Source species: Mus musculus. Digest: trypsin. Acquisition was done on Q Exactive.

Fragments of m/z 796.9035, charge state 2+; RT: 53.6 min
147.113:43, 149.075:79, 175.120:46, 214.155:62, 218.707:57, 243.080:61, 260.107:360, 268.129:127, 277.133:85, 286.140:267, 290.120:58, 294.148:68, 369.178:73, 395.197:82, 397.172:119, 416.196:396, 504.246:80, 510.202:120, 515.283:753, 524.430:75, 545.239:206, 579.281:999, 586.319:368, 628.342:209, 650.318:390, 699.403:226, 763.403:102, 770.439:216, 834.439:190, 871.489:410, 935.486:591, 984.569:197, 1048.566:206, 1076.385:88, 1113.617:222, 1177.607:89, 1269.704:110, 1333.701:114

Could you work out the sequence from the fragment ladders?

The neutral mass is 1591.792 Da for the 2+ precursor at m/z 796.9035.

y ions in order from the C-terminus, measured from water plus a proton (19.018):
y1 147.113: +128.095 = K
y2 294.148: +147.035 = M(+15.99)
y3 395.197: +101.049 = T
y5 579.281: +184.084 = a gap (could be P + S, in either order)
y6 650.318: +71.037 = A
y7 763.403: +113.085 = L/I
y8 834.439: +71.036 = A
y9 935.486: +101.047 = T
y10 1048.566: +113.080 = L/I
y11 1177.607: +129.041 = E
y? 1333.701: +156.094 = a gap (could be R, or G + V, in either order)
Step from the final y ion to the whole peptide (MH+): 259.10 = a gap (could be C(+57.02) + V, or M + Q, in either order)

b ladder (N-terminus first), start = proton (1.007):
b2 260.107: +259.100 = a gap (could be C(+57.02) + V, or M + Q, in either order)
b? 416.196: +156.089 = a gap (could be R, or G + V, in either order)
b? 545.239: +129.043 = E

Result: [259.100][156.089]ELTALA[184.084]TM[Oxidation]K, incomplete where a mass is shown. Leu and Ile weigh the same, so both are written L.

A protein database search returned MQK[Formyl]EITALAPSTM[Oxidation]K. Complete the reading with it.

MQ accounts for the 259.100 gap (calc. 259.099).
K[Formyl] accounts for the 156.089 gap (calc. 156.090).
PS accounts for the 184.084 gap (calc. 184.085).
The peptide's calculated mass is 1591.795 Da.

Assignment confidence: fairly high
Peaks accounted for: 579.281 is y5, 515.283 is y5-CH4SO, 935.486 is y9, 871.489 is y9-CH4SO, 416.196 is b3, 650.318 is y6, 586.319 is y6-CH4SO, 260.107 is b2, 286.140 is K[Formyl]E internal, 699.403 is y7-CH4SO, 1113.617 is y11-CH4SO, 770.439 is y8-CH4SO, 545.239 is b4, 1048.566 is y10, 984.569 is y10-CH4SO, 834.439 is y8, 268.129 is K[Formyl]E-H2O internal, 1333.701 is y12, 1269.704 is y12-CH4SO, 763.403 is y7, 1177.607 is y11, 395.197 is y3, 294.148 is y2, 243.080 is b2-NH3, 147.113 is y1